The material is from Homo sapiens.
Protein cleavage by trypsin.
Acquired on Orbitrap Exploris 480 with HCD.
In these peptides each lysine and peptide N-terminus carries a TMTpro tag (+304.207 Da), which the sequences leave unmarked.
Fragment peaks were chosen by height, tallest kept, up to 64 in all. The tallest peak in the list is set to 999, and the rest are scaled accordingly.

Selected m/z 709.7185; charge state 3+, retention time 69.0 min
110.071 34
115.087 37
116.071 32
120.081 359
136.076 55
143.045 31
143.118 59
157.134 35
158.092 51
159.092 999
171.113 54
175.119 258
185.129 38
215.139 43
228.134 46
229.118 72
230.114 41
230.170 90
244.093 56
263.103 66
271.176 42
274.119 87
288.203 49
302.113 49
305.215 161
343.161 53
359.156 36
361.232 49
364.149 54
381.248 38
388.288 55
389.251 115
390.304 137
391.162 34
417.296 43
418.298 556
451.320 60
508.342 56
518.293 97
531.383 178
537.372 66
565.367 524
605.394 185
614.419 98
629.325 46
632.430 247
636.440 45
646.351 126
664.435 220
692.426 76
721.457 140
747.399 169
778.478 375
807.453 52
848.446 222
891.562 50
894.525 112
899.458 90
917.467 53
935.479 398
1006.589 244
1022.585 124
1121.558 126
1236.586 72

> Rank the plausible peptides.
LFVGGLDWSTTQETLR
Estimated confidence: high

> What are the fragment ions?
120.081 Imm-F; 143.118 internal GL-CO; 158.092 y(1)-NH3; 159.092 Imm-W; 171.113 internal GL; 175.119 y(1); 215.139 internal TL; 228.134 internal GGL; 229.118 internal LD; 230.114 internal TQ; 271.176 y(2)-NH3; 274.119 internal WS; 288.203 y(2); 302.113 internal DW; 305.215 tag ion; 343.161 internal GGLD; 359.156 internal TQE; 389.251 y(3); 390.304 a(1); 418.298 b(1); 518.293 y(4); 537.372 a(2); 565.367 b(2); 629.325 y(5)-NH3; 636.440 a(3); 646.351 y(5); 664.435 b(3); 721.457 b(4); 747.399 y(6); 778.478 b(5); 848.446 y(7); 891.562 b(6); 917.467 y(8)-H2O; 935.479 y(8); 1006.589 b(7); 1121.558 y(9); 1236.586 y(10)

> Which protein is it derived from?
DAZ-associated protein 1 (DAZAP1, Q96EP5), residues 12 to 27.

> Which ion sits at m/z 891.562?
The ion observed at m/z 891.562 is b(6). It represents the first 6 residues (LFVGGL), charge 1+.

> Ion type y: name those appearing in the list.
y1, y2, y3, y4, y5, y6, y7, y8, y9 and y10.

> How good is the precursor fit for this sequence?
Calc. m/z 709.7184, error +0.2 ppm.